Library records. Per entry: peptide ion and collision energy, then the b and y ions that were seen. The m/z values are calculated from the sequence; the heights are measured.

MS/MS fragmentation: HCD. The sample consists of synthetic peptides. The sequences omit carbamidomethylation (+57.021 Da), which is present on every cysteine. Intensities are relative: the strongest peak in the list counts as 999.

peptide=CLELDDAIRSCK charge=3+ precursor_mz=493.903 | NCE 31
mz=147.113 int=328 <y1>; mz=274.122 int=249 <b2>; mz=307.143 int=40 <y2>; mz=367.703 int=329 <y6 2+>; mz=394.175 int=61 <y3>
mz=403.165 int=141 <b3>; mz=425.216 int=296 <y7 2+>; mz=482.729 int=488 <y8 2+>; mz=539.271 int=680 <y9 2+>; mz=550.277 int=186 <y4>
mz=603.793 int=999 <y10 2+>; mz=660.335 int=212 <y11 2+>; mz=663.361 int=143 <y5>; mz=734.398 int=238 <y6>; mz=849.425 int=181 <y7>
mz=964.452 int=357 <y8>; mz=1077.536 int=62 <y9>

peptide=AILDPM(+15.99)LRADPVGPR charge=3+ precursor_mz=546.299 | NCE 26
mz=175.119 int=2 <y1>; mz=185.128 int=264 <b2>; mz=263.161 int=5 <y5 2+>; mz=298.213 int=29 <b3>; mz=329.193 int=4 <y3>
mz=413.239 int=24 <b4>; mz=434.243 int=3 <y8 2+>; mz=490.785 int=5 <y9 2+>; mz=525.314 int=140 <y5>; mz=564.303 int=3 <y10 2+>
mz=605.318 int=4 <b11 2+>; mz=612.830 int=633 <y11 2+>; mz=640.341 int=2 <y6>; mz=670.343 int=280 <y12 2+>; mz=711.378 int=2 <y7>
mz=726.885 int=999 <y13 2+>; mz=731.890 int=6 <b14 2+>; mz=783.427 int=9 <y14 2+>; mz=1112.577 int=1 <b10>

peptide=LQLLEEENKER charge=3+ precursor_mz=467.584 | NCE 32
mz=175.119 int=275 <y1>; mz=216.632 int=6 <y3 2+>; mz=242.150 int=833 <b2>; mz=273.653 int=70 <y4 2+>; mz=304.162 int=168 <y2>
mz=338.175 int=14 <y5 2+>; mz=355.234 int=115 <b3>; mz=402.696 int=193 <y6 2+>; mz=432.257 int=128 <y3>; mz=467.217 int=583 <y7 2+>
mz=523.759 int=940 <y8 2+>; mz=546.299 int=316 <y4>; mz=580.301 int=999 <y9 2+>; mz=644.331 int=122 <y10 2+>; mz=675.342 int=374 <y5>
mz=804.385 int=595 <y6>; mz=933.427 int=949 <y7>; mz=1046.511 int=272 <y8>; mz=1159.595 int=12 <y9>

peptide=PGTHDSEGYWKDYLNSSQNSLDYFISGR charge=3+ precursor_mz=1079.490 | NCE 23
mz=175.119 int=310 <y1>; mz=232.140 int=239 <y2>; mz=319.172 int=698 <y3>; mz=393.188 int=250 <b4>; mz=432.257 int=400 <y4>
mz=508.215 int=880 <b5>; mz=579.325 int=500 <y5>; mz=687.291 int=690 <b12 2+>; mz=724.290 int=395 <b7>; mz=742.388 int=955 <y6>
mz=768.823 int=376 <b13 2+>; mz=781.311 int=225 <b8>; mz=825.365 int=810 <b14 2+>; mz=857.415 int=816 <y7>; mz=882.387 int=279 <b15 2+>
mz=925.903 int=234 <b16 2+>; mz=944.374 int=597 <b9>; mz=969.419 int=435 <b17 2+>; mz=970.499 int=248 <y8>; mz=1033.448 int=521 <b18 2+>
mz=1054.008 int=186 <y18 2+>; mz=1057.531 int=577 <y9>; mz=1130.454 int=536 <b10>; mz=1171.574 int=999 <y10>; mz=1248.041 int=217 <b22 2+>
mz=1258.549 int=266 <b11>; mz=1299.633 int=471 <y11>; mz=1321.612 int=372 <y22 2+>; mz=1365.128 int=261 <y23 2+>; mz=1386.665 int=491 <y12>
mz=1459.649 int=201 <b25 2+>; mz=1473.697 int=420 <y13>; mz=1587.740 int=437 <y14>

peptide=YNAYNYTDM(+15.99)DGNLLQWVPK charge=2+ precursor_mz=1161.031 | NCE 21
mz=244.166 int=999 <y2>; mz=278.114 int=57 <b2>; mz=343.234 int=283 <y3>; mz=349.151 int=151 <b3>; mz=512.214 int=68 <b4>
mz=529.313 int=200 <y4>; mz=626.257 int=117 <b5>; mz=657.372 int=223 <y5>; mz=770.456 int=137 <y6>; mz=789.320 int=129 <b6>
mz=848.406 int=33 <y14 2+>; mz=883.540 int=55 <y7>; mz=890.368 int=77 <b7>; mz=986.959 int=101 <y16 2+>; mz=1005.395 int=32 <b8>
mz=1022.478 int=112 <y17 2+>; mz=1054.604 int=87 <y9>; mz=1169.631 int=101 <y10>; mz=1316.667 int=91 <y11>; mz=1431.694 int=157 <y12>
mz=1532.741 int=322 <y13>; mz=1551.606 int=49 <b13>; mz=1695.805 int=123 <y14>; mz=1809.848 int=140 <y15>; mz=1978.828 int=68 <b16>